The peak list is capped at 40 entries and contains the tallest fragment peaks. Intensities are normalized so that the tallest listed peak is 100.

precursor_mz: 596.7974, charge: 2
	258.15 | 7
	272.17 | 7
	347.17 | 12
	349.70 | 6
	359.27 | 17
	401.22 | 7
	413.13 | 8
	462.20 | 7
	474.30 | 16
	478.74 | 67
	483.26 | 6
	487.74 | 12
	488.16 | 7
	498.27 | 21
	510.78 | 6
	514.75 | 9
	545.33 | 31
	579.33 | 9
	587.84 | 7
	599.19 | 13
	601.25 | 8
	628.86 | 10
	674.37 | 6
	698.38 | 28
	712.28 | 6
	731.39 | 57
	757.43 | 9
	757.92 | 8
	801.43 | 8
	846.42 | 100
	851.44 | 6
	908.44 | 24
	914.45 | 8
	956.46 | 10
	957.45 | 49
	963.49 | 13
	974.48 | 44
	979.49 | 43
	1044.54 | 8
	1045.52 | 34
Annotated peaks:
y3 +LVK: 359.27
y4 +D: 474.30
y5 +A: 545.33
y6 +E: 674.37
y7 +G: 731.39
y8 +D: 846.42
y9 +Q: 974.48
y9(2+): 487.74
y10 +A: 1045.52
b3 +FAQ: 347.17
b4 +D: 462.20
y9-H2O: 956.46
y9-NH3: 957.45
y9-H2O(2+): 478.74
y10-NH3(2+): 514.75
Top hit: FAQDGEADLVK - 99%
Modifications: none
Backbone bonds with an ion: 8 of 10
Organism: Myxococcus xanthus
Neutral mass: 1191.580 Da
Order not fixed by the main ion series: L9-K11

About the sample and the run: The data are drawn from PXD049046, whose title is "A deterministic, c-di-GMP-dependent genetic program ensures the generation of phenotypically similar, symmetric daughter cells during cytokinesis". Sample source (organism): Myxococcus xanthus. Protease: trypsin. Data were collected with HCD fragmentation on Orbitrap Exploris 480.